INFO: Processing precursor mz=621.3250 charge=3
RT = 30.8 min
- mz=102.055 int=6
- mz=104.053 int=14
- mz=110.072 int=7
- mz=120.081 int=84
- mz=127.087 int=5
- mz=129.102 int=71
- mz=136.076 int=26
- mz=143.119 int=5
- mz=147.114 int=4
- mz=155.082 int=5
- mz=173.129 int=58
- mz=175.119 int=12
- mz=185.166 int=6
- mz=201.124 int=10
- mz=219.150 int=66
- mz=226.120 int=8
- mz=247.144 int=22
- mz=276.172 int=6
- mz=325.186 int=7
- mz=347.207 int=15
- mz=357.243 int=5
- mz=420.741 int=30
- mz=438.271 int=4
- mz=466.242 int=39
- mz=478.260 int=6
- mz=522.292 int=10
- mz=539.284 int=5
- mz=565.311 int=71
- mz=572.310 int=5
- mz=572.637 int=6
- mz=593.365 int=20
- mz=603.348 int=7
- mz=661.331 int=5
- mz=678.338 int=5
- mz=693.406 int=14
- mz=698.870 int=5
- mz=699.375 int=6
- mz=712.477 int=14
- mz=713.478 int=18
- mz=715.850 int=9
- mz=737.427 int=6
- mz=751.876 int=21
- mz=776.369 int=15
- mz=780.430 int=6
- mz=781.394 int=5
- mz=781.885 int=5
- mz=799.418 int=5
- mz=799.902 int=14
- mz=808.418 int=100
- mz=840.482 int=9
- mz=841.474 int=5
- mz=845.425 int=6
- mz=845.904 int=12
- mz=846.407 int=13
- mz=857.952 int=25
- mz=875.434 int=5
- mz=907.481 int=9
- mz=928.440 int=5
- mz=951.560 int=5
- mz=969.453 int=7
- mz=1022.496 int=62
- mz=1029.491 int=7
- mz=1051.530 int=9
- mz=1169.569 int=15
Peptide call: FVLFREDDFKVYQR
Probability: 99%
Lower-ranked matches: none
Formula: C88H128N22O23
Backbone bonds with an ion: 10 of 13
Source protein: O-acetyl-ADP-ribose deacetylase (GFC01_14830, A0A6N7IUC8)
Peaks accounted for:
102.055,E immonium
120.081,F immonium
136.076,Y immonium
175.119,y1
219.150,a2
247.144,b2
276.172,internal-FK
347.207,y5++
420.741,y6++
466.242,y3
478.260,y7++
539.284,y12+++
565.311,y4
678.338,y10++
693.406,y5
698.870,b11++
699.375,b11++ 13C
751.876,y11++
799.418,y12-H2O++
799.902,y12-NH3++
808.418,y12++
840.482,y6
857.952,y13++
1022.496,b8
1169.569,b9

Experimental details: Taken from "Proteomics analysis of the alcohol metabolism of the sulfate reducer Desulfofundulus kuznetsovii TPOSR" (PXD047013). Material from Desulfofundulus sp. TPOSR was analysed. Sample details: strain: TPOSR (DSM 110707); genome: GCF_011393055.1; material: cells; treatment: lactate (20 mM) as electron donor; time: mid-exponential phase. Digestion enzyme: trypsin. Acquisition details: instrument Orbitrap Exploris 480, fragmentation HCD.